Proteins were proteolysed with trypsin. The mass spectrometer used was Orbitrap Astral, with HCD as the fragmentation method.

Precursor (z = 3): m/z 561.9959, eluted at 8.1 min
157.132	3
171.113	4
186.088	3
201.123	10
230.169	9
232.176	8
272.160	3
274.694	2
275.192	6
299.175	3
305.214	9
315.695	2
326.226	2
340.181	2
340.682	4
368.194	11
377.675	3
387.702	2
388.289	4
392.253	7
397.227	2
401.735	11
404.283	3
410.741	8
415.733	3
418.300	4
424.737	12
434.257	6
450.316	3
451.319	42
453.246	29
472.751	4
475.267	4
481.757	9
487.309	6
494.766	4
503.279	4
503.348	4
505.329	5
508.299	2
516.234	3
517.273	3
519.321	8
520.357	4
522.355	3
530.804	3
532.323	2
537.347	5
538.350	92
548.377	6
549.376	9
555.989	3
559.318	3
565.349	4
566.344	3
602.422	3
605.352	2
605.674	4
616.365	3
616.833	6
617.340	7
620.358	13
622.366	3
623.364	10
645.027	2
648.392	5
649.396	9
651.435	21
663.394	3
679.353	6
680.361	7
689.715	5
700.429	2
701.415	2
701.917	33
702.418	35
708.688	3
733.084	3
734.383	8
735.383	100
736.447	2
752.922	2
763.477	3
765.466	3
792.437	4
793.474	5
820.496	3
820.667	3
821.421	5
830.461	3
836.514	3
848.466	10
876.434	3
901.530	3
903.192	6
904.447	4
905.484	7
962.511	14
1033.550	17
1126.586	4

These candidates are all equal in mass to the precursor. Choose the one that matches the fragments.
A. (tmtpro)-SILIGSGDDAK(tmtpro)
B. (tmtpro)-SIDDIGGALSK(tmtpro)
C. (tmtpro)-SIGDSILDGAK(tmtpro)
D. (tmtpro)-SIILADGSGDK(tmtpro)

Best fit: B
Matched b and y ions stand at 4 for A, 11 for B, 4 for C and 5 for D.

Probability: 99%
Peak annotations:
* 735.383 = b4
* 538.350 = y2
* 451.319 = y1
* 651.435 = y3
* 1033.550 = b8
* 962.511 = b7
* 620.358 = b3
* 848.466 = b5
* 201.123 = int. LS
* 305.214 = cleaved tag
* 905.484 = b6
* 505.329 = b2
* 171.113 = int. IG
* 836.514 = y6
* 272.160 = int. ALS
* 555.989 = prec-H2O+++
* 830.461 = b5-H2O
* 186.088 = int. GGA